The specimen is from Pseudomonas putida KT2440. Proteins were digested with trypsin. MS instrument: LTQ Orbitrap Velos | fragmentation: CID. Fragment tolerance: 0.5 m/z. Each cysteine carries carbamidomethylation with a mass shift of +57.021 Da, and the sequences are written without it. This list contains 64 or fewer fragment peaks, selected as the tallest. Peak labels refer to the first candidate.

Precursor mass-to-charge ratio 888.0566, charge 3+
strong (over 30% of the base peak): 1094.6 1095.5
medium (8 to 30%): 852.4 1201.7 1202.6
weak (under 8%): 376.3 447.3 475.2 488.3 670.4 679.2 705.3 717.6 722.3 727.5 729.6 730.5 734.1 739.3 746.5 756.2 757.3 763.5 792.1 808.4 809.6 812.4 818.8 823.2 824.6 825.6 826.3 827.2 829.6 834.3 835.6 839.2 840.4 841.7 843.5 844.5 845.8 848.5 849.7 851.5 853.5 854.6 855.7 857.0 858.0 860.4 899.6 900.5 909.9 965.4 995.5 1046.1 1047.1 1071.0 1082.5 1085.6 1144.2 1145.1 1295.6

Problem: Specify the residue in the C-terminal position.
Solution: Arginine, i.e. R.

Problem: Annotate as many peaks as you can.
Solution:
808.4,y8
792.1,y14^2+
1046.1,y18^2+
1094.6,y19^2+ +P
1144.2,y20^2+ +V
1201.7,y21^2+ +D
839.2,y22^3+ +I
376.3,b3 +FID
475.2,b4 +V
447.3,a4

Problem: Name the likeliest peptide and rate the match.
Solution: FIDVPYETDEERECAEGVGGYAR (prob. 99%)

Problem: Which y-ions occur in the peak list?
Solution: y8, y14, y18, y19, y20, y21 and y22.

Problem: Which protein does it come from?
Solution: NAD(P) transhydrogenase subunit alpha part 1 (pntAA, A0A140FVX4), residues 210 to 232.

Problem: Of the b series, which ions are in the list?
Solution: b3 and b4.

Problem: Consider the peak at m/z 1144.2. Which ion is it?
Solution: The ion at m/z 1144.2 is y20^2+, corresponding to the last 20 residues (VPYETDEERECAEGVGGYAR), charge 2+.